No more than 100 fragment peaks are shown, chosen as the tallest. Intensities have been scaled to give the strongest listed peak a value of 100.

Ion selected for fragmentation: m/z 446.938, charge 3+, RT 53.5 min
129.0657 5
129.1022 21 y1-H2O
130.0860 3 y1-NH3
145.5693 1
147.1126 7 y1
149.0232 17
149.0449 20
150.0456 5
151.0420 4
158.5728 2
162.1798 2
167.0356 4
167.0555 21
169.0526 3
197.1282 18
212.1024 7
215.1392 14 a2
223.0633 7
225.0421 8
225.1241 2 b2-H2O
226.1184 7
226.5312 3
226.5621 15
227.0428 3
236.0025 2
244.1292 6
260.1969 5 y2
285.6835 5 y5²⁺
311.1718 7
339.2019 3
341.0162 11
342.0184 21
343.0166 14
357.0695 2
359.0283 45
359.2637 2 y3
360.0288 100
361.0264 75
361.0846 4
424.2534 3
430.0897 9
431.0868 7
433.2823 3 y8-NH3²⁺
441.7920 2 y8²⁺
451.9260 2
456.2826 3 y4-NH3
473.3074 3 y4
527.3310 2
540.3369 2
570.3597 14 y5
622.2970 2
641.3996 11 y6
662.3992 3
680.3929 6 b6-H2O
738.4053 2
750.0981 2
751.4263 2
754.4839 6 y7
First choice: EIVDKLAPNVLK (confidence 0.99)
Chemical formula: C61H107N15O18
Monoisotopic mass: 1337.7919 Da
Share of listed intensity explained: 19%
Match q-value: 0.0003
Protein match: Nucleoside-binding protein (SAMN02745226_00224, A0A1M7RVM2)
Residues: 320-331

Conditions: The sample was prepared from Fervidobacterium gondwanense DSM 13020. Sample details: strain: DSM 13020; genome: CP126501. The proteins underwent trypsin digestion. Instrument = Orbitrap Exploris 480.